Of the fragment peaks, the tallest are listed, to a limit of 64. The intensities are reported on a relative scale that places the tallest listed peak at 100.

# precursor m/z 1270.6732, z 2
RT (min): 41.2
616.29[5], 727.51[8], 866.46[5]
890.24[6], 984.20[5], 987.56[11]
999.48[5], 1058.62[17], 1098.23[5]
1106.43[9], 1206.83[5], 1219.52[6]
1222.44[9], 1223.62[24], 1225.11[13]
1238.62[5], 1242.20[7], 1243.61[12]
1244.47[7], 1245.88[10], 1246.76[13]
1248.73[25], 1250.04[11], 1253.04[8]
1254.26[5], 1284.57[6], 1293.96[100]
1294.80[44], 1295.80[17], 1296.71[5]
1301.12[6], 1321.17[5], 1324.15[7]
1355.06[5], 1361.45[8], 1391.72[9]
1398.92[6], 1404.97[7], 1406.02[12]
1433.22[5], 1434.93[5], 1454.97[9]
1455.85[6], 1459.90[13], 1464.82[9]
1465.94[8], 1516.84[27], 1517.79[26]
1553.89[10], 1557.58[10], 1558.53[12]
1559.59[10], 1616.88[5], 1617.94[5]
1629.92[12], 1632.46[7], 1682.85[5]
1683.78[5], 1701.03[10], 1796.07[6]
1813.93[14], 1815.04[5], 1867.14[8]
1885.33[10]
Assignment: LINDGDVLALGGGSTVAEMAPWLLK - fairly confident
Mass error: -1.5 ppm
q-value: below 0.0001
Protein: HTH deoR-type domain-containing protein (B2M23_16205, A0AAC9QWP6)
Location: 92-116
Residues the ladder does not order: L1-L8, G12-V16, E18-M19, A20-K25
Explained peaks:
| m/z | ion |
|---|---|
| 987.56 | y8 |
| 1058.62 | y9 |
| 1459.90 | y14 |
| 1516.84 | y15 |
| 1629.92 | y16 |
| 1701.03 | y17 |
| 1553.89 | b17 |
| 1813.93 | b19 |
| 1464.82 | b16-H2O |
| 727.51 | y6 or b7 |
| 1465.94 | b16-H2O iso1 |
| 1517.79 | y15 iso1 |
| 1815.04 | b19 iso1 |

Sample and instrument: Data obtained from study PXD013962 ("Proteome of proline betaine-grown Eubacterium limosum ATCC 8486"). Organism(s): Eubacterium limosum. Conditions of this sample: strain: ATCC 8486; material: cells; medium: defined medium with 50 mM proline betaine; treatment: growth substrate proline betaine. The protein sample was treated with trypsin for digestion. Acquired on Orbitrap Fusion. Fragment m/z values are accurate only to about 0.5.